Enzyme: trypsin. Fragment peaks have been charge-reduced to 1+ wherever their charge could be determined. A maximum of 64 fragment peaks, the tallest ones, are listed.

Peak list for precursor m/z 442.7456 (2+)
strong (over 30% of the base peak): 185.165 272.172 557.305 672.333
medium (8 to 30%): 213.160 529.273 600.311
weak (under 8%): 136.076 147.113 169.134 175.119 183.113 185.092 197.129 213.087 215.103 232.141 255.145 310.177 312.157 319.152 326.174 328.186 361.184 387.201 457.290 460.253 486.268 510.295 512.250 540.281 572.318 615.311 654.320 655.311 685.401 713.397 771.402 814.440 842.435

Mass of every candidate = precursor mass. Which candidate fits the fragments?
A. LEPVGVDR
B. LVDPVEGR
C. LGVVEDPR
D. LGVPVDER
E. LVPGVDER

Choose B, LVDPVEGR. Matching b and y ions: 2 for A, 9 for B, 5 for C, 3 for D and 4 for E.

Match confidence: secure, 99%
What each peak is:
175.119 → y1 +R
232.141 → y2 +G
361.184 → y3 +E
460.253 → y4 +V
557.305 → y5 +P
672.333 → y6 +D
771.402 → y7 +V
213.160 → b2 +LV
328.186 → b3 +D
540.281 → y5-17
654.320 → y6-18
655.311 → y6-17
310.177 → b3-18
185.165 → a2
169.134 → int(PV-28)
185.092 → int(DP-28)
197.129 → int(PV)
213.087 → int(DP)
215.103 → int(VD)
312.157 → int(VDP)
326.174 → int(PVE)